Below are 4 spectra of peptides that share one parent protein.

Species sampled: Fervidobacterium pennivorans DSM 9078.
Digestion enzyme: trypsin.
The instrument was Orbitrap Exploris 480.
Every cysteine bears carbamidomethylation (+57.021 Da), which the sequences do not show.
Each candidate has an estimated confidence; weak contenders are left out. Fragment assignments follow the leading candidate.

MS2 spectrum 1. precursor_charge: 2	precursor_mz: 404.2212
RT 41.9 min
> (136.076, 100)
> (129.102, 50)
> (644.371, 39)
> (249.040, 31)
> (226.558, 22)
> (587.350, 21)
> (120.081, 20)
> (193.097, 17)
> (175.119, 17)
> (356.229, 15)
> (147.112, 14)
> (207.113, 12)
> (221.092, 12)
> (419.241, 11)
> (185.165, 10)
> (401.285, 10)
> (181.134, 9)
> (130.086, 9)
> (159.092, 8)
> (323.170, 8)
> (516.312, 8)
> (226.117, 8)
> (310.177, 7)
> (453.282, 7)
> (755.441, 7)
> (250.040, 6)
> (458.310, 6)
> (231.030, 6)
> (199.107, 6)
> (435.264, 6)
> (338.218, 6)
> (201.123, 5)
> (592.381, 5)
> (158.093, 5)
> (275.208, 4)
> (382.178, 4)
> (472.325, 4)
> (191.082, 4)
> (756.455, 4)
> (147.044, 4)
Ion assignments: 175.12 y1, 401.29 y3, 516.31 y4, 587.35 y5, 644.37 y6, 221.09 b2, 158.09 y1-NH3, 193.10 a2, 136.08 immonium Y
Ranking:
- YGADILR | near certain

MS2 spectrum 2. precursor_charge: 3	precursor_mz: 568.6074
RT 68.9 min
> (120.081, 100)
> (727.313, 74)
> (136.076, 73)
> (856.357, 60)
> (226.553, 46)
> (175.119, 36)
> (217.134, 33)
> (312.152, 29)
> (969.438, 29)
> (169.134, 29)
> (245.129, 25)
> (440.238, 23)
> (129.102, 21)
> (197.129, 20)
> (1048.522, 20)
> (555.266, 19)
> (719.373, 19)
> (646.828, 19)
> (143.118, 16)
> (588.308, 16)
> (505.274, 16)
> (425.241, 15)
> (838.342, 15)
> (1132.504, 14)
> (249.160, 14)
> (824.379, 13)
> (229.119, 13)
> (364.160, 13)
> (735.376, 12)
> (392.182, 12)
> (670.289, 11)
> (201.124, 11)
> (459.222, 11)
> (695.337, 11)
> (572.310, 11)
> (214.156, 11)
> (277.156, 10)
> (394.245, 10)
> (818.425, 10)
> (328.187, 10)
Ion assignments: 175.12 y1, 440.24 y3, 555.27 y4, 670.29 y5, 727.31 y6, 364.16 y6²⁺, 856.36 y7, 969.44 y8, 1132.50 y9, 245.13 b2, 459.22 b4, 572.31 b5, 735.38 b6, 838.34 y7-H2O, 217.13 a2, 169.13 int. PV-CO, 197.13 int. PV, 201.12 int. DL-CO, 229.12 int. DL, 249.16 int. LY-CO, 277.16 int. LY, 328.19 int. VDL, 392.18 int. DLY, 425.24 int. PVDL, 588.31 int. PVDLY, 120.08 immonium F, 136.08 immonium Y
Ranking:
- FPVDLYLEGDDQHR | near certain

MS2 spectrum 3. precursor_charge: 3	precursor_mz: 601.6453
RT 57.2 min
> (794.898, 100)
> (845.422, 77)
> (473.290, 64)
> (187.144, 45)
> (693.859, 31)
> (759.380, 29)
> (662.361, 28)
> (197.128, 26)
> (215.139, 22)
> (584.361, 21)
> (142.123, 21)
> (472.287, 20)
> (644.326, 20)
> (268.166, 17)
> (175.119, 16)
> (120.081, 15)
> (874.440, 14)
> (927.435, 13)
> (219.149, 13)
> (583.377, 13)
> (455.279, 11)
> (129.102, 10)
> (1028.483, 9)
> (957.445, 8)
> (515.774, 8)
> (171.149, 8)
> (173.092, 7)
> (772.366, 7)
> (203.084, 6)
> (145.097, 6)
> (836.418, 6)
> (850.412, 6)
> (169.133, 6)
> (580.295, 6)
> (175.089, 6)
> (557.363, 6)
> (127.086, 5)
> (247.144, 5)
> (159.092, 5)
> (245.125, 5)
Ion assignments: 175.12 y1, 662.36 y5, 874.44 y7, 515.77 y8²⁺, 580.30 y9²⁺, 644.33 y10²⁺, 693.86 y11²⁺, 759.38 y12²⁺, 794.90 y13²⁺, 845.42 y14²⁺, 215.14 b2, 245.13 y2-NH3, 836.42 y14-H2O²⁺, 197.13 b2-H2O, 268.17 b3-H2O, 187.14 a2, 145.10 int. TA-CO, 173.09 int. TA, 175.09 int. AM-CO, 203.08 int. AM, 159.09 immonium W
Ranking:
- ITAMVQERPDWTISR | near certain

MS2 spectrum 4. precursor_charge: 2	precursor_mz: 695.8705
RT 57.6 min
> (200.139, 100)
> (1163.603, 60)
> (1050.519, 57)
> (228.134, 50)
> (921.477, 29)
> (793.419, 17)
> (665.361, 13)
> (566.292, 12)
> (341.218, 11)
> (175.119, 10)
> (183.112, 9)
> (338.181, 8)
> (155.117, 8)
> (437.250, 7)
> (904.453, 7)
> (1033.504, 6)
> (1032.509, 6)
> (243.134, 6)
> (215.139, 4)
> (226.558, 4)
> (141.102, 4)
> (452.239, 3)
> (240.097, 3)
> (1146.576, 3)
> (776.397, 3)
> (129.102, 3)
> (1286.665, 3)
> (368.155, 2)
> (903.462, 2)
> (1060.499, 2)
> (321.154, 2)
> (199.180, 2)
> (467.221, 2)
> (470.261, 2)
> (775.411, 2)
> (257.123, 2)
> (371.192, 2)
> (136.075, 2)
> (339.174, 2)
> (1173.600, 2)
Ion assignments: 175.12 y1, 338.18 y2, 437.25 y3, 566.29 y4, 665.36 y5, 793.42 y6, 921.48 y7, 1050.52 y8, 1163.60 y9, 228.13 b2, 341.22 b3, 470.26 b4, 321.15 y2-NH3, 775.41 y6-H2O, 776.40 y6-NH3, 903.46 y7-H2O, 904.45 y7-NH3, 452.24 y7-H2O²⁺, 1032.51 y8-H2O, 1146.58 y9-NH3, 200.14 a2, 215.14 int. IE-CO, 243.13 int. IE, 257.12 int. QQ, 371.19 int. IEQ, 136.08 immonium Y, 1033.50 y8-H2O M+1
Ranking:
- NIIEQQVEVYR | near certain

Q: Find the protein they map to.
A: Isoleucine--tRNA ligase (ileS, Q9XDB4).

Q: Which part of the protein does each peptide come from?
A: ITAMVQERPDWTISR (436-450), FPVDLYLEGDDQHR (542-555), YGADILR (608-614), NIIEQQVEVYR (631-641).

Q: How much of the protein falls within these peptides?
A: Coverage by residue: 47 of 912 (5%).